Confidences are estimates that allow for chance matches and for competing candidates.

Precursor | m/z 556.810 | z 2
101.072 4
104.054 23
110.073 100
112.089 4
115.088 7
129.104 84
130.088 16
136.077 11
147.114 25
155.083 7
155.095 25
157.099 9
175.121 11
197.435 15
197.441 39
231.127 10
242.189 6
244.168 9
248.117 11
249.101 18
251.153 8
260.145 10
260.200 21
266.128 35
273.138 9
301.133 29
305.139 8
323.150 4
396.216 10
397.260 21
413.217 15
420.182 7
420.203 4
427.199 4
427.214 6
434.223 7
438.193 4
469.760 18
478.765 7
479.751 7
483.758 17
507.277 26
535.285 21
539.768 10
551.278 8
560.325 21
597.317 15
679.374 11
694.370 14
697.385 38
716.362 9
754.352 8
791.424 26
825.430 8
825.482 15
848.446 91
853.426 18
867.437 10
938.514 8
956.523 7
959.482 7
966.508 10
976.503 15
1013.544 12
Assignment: VGMKHYHLK (confidence 99%)
PTMs: none
Share of listed intensity explained: 55%
Precursor neutral mass: 1111.605 Da
Peak assignments:
147.114: y1
260.200: y2
397.260: y3
560.325: y4
697.385: y5
825.482: y6
956.523: y7
478.765: y7 2+
1013.544: y8
507.277: y8 2+
157.099: b2
716.362: b6
853.426: b7
427.214: b7 2+
966.508: b8
483.758: b8 2+
130.088: y1-NH3
242.189: y2-H2O
535.285: b5-H2O
129.104: a2
260.145: a3
825.430: a7
938.514: a8
251.153: internal HL
273.138: internal HY-CO
301.133: internal HY
438.193: internal HYH
551.278: internal HYHL
104.054: M immonium
110.073: H immonium
136.077: Y immonium

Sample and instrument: Organism(s): Homo sapiens. Conditions of this sample: strain: HEK293; material: cells; fraction: 01. The peptides result from digestion with trypsin. Dissociation method: HCD.